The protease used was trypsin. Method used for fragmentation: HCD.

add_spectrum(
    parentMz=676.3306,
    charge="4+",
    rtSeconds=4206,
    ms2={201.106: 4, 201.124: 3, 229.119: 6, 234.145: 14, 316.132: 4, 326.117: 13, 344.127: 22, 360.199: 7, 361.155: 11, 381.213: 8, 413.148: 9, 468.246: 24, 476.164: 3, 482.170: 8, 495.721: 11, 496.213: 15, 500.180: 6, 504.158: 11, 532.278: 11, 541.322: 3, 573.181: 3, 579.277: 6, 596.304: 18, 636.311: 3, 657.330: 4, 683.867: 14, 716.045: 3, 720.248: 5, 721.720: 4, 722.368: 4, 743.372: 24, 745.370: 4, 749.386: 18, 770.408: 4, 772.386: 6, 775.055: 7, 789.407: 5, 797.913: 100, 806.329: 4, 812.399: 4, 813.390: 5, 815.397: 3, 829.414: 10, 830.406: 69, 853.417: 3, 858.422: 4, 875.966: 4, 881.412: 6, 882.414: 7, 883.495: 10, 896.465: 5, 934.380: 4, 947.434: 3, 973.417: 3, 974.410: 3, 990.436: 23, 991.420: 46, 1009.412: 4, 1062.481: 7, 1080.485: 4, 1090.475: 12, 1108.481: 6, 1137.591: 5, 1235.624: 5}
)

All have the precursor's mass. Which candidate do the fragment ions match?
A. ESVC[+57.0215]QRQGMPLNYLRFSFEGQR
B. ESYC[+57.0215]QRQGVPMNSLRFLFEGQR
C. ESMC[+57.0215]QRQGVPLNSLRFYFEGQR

Answer: B (ESYC[+57.0215]QRQGVPMNSLRFLFEGQR).

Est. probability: 99%
Marked peaks:
y3	360.20
y5	636.31
y6	749.39
y7	896.47
y11++	683.87
y13++	797.91
y13+++	532.28
y15++	875.97
y18+++	721.72
y19+++	775.06
y20+++	829.41
y21+++	858.42
b8	1009.41
b9	1108.48
y13-NH3++	789.41
b6-H2O	806.33
b7-H2O	934.38
b8-H2O++	496.21
b9-H2O	1090.48
a9	1080.49
SL internal	201.12